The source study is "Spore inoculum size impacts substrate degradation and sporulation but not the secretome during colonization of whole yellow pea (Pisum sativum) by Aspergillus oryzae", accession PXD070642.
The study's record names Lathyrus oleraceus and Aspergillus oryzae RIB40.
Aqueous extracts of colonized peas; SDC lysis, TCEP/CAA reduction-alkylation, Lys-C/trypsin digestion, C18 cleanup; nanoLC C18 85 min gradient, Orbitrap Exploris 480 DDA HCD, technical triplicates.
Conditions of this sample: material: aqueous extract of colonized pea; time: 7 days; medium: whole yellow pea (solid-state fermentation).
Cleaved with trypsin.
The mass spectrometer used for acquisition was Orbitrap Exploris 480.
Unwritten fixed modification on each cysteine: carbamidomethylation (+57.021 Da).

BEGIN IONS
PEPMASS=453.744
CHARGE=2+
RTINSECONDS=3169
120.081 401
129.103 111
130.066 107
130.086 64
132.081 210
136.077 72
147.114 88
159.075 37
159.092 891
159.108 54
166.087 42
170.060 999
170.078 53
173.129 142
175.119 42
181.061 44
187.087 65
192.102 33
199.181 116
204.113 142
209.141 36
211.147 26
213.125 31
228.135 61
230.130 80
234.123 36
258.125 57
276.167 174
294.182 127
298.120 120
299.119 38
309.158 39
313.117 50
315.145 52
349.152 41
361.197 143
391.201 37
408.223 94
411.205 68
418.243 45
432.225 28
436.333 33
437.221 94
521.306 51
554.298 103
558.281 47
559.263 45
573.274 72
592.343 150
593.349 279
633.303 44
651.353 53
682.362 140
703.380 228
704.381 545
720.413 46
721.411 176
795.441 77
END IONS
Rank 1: WQALNFK (high, 99%)
PTMs: none
Calculated monoisotopic mass: 905.4759 Da
Species: Aspergillus oryzae
Order not fixed by the main ion series: none
Fragment annotation:
120.081  imm. F
129.103  y1-H2O
130.086  y1-NH3
147.114  y1
159.092  imm. W
294.182  y2
298.120  b2-NH3
315.145  b2
391.201  y3-NH3
408.223  y3
521.306  y4
592.343  y5
703.380  y6-NH3
720.413  y6